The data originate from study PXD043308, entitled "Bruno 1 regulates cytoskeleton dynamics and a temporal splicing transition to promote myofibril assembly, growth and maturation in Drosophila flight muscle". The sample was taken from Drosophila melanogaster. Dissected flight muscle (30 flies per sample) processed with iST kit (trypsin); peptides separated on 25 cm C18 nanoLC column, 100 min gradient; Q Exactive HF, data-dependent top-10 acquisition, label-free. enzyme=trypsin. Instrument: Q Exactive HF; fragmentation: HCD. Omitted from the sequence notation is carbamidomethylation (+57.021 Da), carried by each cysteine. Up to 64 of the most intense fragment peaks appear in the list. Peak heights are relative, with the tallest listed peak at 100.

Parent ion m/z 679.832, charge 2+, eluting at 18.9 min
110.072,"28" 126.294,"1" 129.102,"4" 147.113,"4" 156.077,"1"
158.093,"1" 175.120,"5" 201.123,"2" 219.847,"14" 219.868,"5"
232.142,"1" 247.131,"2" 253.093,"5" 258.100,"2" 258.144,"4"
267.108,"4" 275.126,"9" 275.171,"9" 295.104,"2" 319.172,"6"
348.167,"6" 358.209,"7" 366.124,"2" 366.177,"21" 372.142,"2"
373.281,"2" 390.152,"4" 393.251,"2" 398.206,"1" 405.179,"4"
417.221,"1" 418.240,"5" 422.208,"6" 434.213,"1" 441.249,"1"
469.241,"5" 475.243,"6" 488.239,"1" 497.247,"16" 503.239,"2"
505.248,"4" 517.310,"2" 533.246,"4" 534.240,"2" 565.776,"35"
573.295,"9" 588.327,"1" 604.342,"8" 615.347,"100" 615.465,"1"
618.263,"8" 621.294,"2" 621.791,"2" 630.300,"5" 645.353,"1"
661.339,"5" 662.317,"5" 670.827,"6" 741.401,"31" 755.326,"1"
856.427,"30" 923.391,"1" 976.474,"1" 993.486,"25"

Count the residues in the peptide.
12 residues in total.

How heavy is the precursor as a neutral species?
1357.649 Da, calculated as (m/z − 1.00728) × 2.

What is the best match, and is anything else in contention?
1) VEHHDHSVVSGR (confidence 0.99)

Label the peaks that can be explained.
110.072 -> imm. H; 158.093 -> y1-NH3; 175.120 -> y1; 201.123 -> a2; 232.142 -> y2; 247.131 -> int(HH-CO); 253.093 -> int(HD); 267.108 -> int(EH); 275.126 -> int(HH); 319.172 -> y3; 348.167 -> b3-H2O; 366.177 -> b3; 390.152 -> int(HHD); 418.240 -> y4; 475.243 -> a4; 488.239 -> y9-H2O++; 497.247 -> y9++; 503.239 -> b4; 517.310 -> y5; 565.776 -> y10++; 604.342 -> y6; 618.263 -> b5; 621.294 -> y11-H2O++; 621.791 -> y11-NH3++; 630.300 -> y11++; 670.827 -> precursor-H2O++; 741.401 -> y7; 755.326 -> b6; 856.427 -> y8; 993.486 -> y9

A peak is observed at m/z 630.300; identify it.
The ion observed at m/z 630.300 is y11++. It represents the last 11 residues (EHHDHSVVSGR), charge 2+.